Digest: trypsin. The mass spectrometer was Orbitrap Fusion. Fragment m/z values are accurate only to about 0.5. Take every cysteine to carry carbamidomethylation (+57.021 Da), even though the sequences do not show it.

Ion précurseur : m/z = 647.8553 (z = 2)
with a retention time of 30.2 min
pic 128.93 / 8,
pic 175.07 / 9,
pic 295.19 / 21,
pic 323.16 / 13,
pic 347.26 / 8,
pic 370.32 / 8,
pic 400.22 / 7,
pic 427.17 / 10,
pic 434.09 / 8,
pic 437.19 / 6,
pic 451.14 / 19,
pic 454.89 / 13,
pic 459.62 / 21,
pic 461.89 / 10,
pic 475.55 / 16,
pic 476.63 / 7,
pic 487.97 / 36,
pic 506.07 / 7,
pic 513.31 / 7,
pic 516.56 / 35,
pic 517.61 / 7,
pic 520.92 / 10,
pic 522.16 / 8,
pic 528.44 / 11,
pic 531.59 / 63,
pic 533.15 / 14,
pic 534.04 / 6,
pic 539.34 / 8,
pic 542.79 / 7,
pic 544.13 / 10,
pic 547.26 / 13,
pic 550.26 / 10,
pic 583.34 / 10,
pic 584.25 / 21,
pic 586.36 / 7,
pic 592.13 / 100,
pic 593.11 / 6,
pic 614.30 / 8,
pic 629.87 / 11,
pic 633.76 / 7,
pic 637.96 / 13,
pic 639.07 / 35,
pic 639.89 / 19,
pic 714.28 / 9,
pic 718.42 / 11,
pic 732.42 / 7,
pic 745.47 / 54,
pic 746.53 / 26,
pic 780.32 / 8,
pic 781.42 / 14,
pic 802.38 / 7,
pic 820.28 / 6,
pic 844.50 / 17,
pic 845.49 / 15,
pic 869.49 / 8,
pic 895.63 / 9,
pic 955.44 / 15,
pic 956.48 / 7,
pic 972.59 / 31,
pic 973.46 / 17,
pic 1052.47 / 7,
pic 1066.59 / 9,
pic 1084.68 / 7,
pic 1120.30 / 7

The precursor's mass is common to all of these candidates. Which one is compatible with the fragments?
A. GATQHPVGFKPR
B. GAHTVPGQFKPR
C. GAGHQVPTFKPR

Select C (GAGHQVPTFKPR).

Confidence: 0.99
Fragment annotation: 128.93 is b2, 175.07 is y1, 295.19 is a4, 323.16 is b4, 400.22 is y3, 434.09 is b5-NH3, 451.14 is b5, 533.15 is b6-NH3, 534.04 is b6-NH3 M+1, 547.26 is y4, 550.26 is b6, 639.07 is p-H2O++, 745.47 is y6, 746.53 is y6 M+1, 844.50 is y7, 972.59 is y8, 973.46 is y8 M+1